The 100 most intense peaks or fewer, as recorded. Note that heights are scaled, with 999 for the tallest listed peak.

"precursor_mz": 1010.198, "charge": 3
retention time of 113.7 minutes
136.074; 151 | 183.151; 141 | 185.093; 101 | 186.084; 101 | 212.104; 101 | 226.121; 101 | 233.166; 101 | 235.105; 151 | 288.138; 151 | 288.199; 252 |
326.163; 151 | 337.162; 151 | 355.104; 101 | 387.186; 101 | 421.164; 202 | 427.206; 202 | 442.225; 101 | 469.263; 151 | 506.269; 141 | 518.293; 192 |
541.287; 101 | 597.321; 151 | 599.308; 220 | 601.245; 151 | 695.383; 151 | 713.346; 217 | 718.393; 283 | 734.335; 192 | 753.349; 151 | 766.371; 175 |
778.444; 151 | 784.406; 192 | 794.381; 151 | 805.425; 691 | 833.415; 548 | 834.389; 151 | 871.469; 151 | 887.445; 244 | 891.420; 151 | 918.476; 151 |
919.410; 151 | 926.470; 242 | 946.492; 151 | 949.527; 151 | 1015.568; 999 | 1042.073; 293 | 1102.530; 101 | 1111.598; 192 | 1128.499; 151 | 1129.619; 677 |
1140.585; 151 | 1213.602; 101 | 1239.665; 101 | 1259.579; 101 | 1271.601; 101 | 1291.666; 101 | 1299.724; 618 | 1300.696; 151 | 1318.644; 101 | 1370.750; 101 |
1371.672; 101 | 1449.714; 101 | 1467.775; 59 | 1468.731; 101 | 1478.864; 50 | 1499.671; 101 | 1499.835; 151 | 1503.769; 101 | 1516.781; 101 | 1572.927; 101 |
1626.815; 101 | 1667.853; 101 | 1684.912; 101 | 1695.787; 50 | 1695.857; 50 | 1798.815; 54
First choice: AYADALEVIPSTLAENAGLNPISTVTELR 0.90
Modified residues: none
Matched intensity: 46%
Cleavages seen: 13 of 28
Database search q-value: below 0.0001
Neutral mass: 3027.572 Da
Stretches of unproven order: A1-Y2, A3-D4, A5-E7, P10-L13, A14-N16, G18-L19, P21-I22, S23-V25, T26-E27, L28-R29
Fragment annotation: 136.07 is immonium Y, 185.09 is int. PS, 212.10 is int. NP, 235.11 is b2, 288.14 is b3-H2O, 288.20 is y2, 421.16 is b4, 518.29 is y4, 734.34 is b7, 805.43 is y7, 833.42 is b8, 946.49 is b9, 1015.57 is y9, 1042.07 is y20++, 1111.60 is y10-H2O, 1129.62 is y10, 1213.60 is b12-H2O, 1299.72 is y12, 1370.75 is y13, 1467.78 is y14-NH3, 1667.85 is y16-NH3, 1684.91 is y16

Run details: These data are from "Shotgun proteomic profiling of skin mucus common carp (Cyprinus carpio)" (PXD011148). Biological source: Cyprinus carpio. Enzyme used for proteolysis: trypsin. MS/MS acquired on TripleTOF 5600.